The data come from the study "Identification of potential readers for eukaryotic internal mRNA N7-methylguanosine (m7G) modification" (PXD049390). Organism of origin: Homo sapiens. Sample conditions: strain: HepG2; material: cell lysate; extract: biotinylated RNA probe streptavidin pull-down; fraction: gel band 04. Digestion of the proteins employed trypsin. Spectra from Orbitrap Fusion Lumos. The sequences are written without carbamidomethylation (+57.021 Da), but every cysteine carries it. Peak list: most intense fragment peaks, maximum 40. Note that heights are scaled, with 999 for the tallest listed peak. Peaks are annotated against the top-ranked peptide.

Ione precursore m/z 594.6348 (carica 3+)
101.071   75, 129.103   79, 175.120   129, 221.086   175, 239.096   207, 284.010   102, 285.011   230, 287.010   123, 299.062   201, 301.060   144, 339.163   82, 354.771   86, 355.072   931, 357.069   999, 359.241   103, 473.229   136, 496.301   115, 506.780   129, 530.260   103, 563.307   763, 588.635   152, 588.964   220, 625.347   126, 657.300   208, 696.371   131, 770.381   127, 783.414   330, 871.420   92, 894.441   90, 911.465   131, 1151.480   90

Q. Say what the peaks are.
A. 175.120: y1 +R, 359.241: y3 +AL, 496.301: y4 +H, 625.347: y5 +Q[Deamidated], 783.414: y7 +SA, 911.465: y8 +Q, 563.307: y10++ +IT, 657.300: b5, 770.381: b6 +I, 871.420: b7 +T, 894.441: y8-NH3, 101.071: a1, 588.635: prec-H2O+++, 588.964: prec-NH3+++

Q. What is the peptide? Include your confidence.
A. QQREDITQSAQ[Deamidated]HALR
Match probability: 99%

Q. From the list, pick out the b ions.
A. b5, b6 and b7.

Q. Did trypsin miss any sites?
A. Missed cleavage count: 1; located after R3.

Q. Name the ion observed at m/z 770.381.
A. The identity of the m/z 770.381 peak is b6: the first 6 residues (QQREDI), charge 1+.